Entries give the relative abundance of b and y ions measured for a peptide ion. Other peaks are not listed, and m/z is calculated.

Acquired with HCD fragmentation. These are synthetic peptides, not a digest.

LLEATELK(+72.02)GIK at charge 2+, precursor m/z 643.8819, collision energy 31
147.113 = 20 <y1>
227.175 = 84 <b2>
260.197 = 3 <y2>
317.218 = 24 <y3>
356.218 = 13 <b3>
427.255 = 7 <b4>
430.758 = 6 <y7 2+>
514.287 = 4 <b9 2+>
517.334 = 24 <y4>
530.798 = 1 <y9 2+>
630.419 = 14 <y5>
657.345 = 6 <b6>
759.461 = 15 <y6>
860.509 = 28 <y7>
931.546 = 37 <y8>
970.546 = 1 <b8>
1060.589 = 100 <y9>
1140.651 = 1 <b10>
1173.672 = 9 <y10>

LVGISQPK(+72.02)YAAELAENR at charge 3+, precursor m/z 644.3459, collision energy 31
175.119 = 58 <y1>
213.160 = 27 <b2>
270.181 = 51 <b3>
289.162 = 78 <y2>
301.666 = 4 <y5 2+>
383.265 = 9 <b4>
418.204 = 60 <y3>
437.225 = 5 <y8 2+>
448.266 = 16 <b8 2+>
470.297 = 3 <b5>
489.242 = 100 <y4>
529.798 = 23 <b9 2+>
565.316 = 17 <b10 2+>
598.356 = 29 <b6>
602.326 = 90 <y5>
618.815 = 4 <y10 2+>
667.341 = 20 <y11 2+>
731.368 = 55 <y6>
731.370 = 55 <y12 2+>
757.417 = 3 <b14 2+>
802.405 = 69 <y7>
873.442 = 69 <y8>
895.525 = 17 <b8>
1036.506 = 29 <y9>
1058.588 = 23 <b9>
1200.662 = 6 <b11>
1333.675 = 8 <y11>

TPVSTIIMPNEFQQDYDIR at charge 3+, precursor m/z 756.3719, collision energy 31
175.119 = 22 <y1>
199.108 = 7 <b2>
283.650 = 1 <y4 2+>
288.203 = 100 <y2>
298.176 = 7 <b3>
385.208 = 11 <b4>
403.230 = 17 <y3>
486.256 = 8 <b5>
542.757 = 1 <y8 2+>
566.293 = 23 <y4>
599.340 = 31 <b6>
607.278 = 1 <y9 2+>
664.299 = 1 <y10 2+>
681.320 = 30 <y5>
712.424 = 35 <b7>
712.826 = 11 <y11 2+>
778.346 = 3 <y12 2+>
809.379 = 51 <y6>
843.464 = 21 <b8>
937.437 = 51 <y7>
1035.004 = 1 <y17 2+>
1054.560 = 1 <b10>
1083.530 = 1 <y18 2+>
1084.506 = 18 <y8>
1183.603 = 5 <b11>
1213.548 = 8 <y9>
1327.591 = 5 <y10>
1330.671 = 1 <b12>
1424.644 = 6 <y11>
1555.685 = 1 <y12>

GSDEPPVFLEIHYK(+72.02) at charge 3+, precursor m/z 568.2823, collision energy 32
110.071 = 22 <y1 2+>
145.061 = 28 <b2>
260.088 = 14 <b3>
381.195 = 1 <y5 2+>
389.130 = 4 <b4>
437.737 = 3 <y6 2+>
486.183 = 2 <b5>
511.271 = 5 <y7 2+>
560.805 = 2 <y8 2+>
583.236 = 3 <b6>
609.332 = 21 <y9 2+>
632.340 = 1 <y4>
657.858 = 100 <y10 2+>
722.380 = 1 <y11 2+>
761.383 = 20 <y5>
779.893 = 1 <y12 2+>
829.373 = 2 <b8>
874.467 = 13 <y6>
942.457 = 1 <b9>
1021.535 = 20 <y7>
1120.604 = 7 <y8>
1217.656 = 10 <y9>
1314.709 = 2 <y10>

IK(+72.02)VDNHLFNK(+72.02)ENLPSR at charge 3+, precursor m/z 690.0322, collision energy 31
175.119 = 88 <y1>
180.106 = 3 <y3 2+>
314.207 = 98 <b2>
359.204 = 92 <y3>
390.206 = 39 <b6 2+>
413.276 = 15 <b3>
446.748 = 3 <b7 2+>
472.288 = 25 <y4>
520.282 = 14 <b8 2+>
528.303 = 6 <b4>
577.304 = 12 <b9 2+>
586.331 = 21 <y5>
642.346 = 14 <b5>
677.362 = 13 <b10 2+>
713.875 = 13 <y11 2+>
715.373 = 50 <y6>
770.897 = 7 <y12 2+>
779.405 = 21 <b6>
798.904 = 7 <b12 2+>
828.410 = 23 <y13 2+>
877.945 = 100 <y14 2+>
915.489 = 13 <y7>
978.003 = 46 <y15 2+>
1029.532 = 56 <y8>
1039.557 = 13 <b8>
1176.601 = 47 <y9>
1289.685 = 8 <y10>
1426.744 = 5 <y11>
1655.814 = 2 <y13>